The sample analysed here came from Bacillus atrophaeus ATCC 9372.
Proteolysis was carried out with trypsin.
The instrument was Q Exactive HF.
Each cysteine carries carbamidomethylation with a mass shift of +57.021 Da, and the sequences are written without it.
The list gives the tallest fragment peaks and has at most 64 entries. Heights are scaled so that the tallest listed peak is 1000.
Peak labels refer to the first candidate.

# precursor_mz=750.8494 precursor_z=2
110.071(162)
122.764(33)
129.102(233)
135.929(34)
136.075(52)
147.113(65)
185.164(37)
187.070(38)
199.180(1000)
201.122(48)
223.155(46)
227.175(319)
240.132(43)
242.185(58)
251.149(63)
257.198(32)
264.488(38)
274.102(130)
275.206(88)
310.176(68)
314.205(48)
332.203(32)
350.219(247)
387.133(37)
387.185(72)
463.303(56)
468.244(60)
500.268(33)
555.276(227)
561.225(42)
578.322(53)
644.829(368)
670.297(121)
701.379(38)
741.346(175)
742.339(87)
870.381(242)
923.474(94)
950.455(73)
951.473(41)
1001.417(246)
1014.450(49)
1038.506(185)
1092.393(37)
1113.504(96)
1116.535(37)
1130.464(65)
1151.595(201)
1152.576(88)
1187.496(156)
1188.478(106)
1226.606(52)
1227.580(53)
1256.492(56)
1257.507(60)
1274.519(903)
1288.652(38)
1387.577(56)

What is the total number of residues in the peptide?
14 amino acid residues.

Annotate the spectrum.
[(147.113, "y(1)"), (310.176, "y(2)"), (468.244, "y(4)"), (555.276, "y(5)"), (670.297, "y(6)"), (741.346, "y(7)"), (870.381, "y(8)"), (1001.417, "y(9)"), (1130.464, "y(10)"), (1187.496, "y(11)"), (1274.519, "y(12)"), (227.175, "b(2)"), (314.205, "b(3)"), (500.268, "b(5)"), (129.102, "y(1)-H2O"), (199.180, "a(2)"), (742.339, "parent-NH3 2+"), (187.070, "int. GE"), (201.122, "int. IS"), (274.102, "int. SGE"), (387.185, "int. ISGE"), (136.075, "Imm-Y")]

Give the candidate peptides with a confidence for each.
IISGEMEADSGTYK [0.99]
Further peaks fit a co-eluting peptide: VLHLDGDEAYLKK (2+, m/z 750.91): y(2) 275.206, b(3) 350.219, b(4) 463.303, b(9) 950.455, y(9) 1038.506, y(10) 1151.595, b(11) 1226.606, y(11) 1288.652